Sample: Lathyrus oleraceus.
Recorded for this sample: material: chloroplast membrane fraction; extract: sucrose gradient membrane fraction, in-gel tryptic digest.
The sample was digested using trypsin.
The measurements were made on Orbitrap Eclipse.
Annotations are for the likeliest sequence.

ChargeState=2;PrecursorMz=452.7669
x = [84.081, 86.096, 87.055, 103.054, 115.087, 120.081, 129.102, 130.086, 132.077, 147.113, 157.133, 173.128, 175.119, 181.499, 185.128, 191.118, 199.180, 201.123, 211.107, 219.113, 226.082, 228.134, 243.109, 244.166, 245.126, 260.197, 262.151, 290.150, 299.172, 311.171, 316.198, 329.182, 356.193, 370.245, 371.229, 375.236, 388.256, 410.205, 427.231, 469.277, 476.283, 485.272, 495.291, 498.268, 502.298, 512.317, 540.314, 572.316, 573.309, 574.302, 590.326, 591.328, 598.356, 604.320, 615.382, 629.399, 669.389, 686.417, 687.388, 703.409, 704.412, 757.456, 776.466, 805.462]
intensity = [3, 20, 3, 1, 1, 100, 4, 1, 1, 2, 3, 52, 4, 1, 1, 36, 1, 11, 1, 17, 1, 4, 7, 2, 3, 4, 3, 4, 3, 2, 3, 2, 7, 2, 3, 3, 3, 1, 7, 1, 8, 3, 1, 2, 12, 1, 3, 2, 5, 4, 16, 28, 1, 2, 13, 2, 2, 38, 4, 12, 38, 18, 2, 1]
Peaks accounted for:
  84.081 imm(K-17)
  86.096 imm(L/I)
  87.055 imm(N)
  120.081 imm(F)
  129.102 y1-18
  130.086 y1-17
  147.113 y1
  157.133 int(AL-28)
  185.128 int(AL)
  191.118 a2
  219.113 b2
  228.134 int(LN)
  243.109 int(NQ)
  260.197 y2
  290.150 b3
  299.172 int(ALN)
  356.193 int(LNQ)
  370.245 y3-18
  371.229 y3-17
  388.256 y3
  427.231 int(ALNQ)
  469.277 int(LNQL)
  485.272 y4-17
  502.298 y4
  598.356 y5-17
  615.382 y5
  669.389 y6-17
  686.417 y6
  757.456 y7
Best candidate: FAALNQLK [99%]
PTMs: none; Molecular formula: C42H69N11O11; Calculated mass: 903.5178 Da; Precursor mass error: +1.6 ppm; Matched intensity: 59%; Bonds covered: 7 of 7; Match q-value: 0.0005; Observed mass: 903.519 Da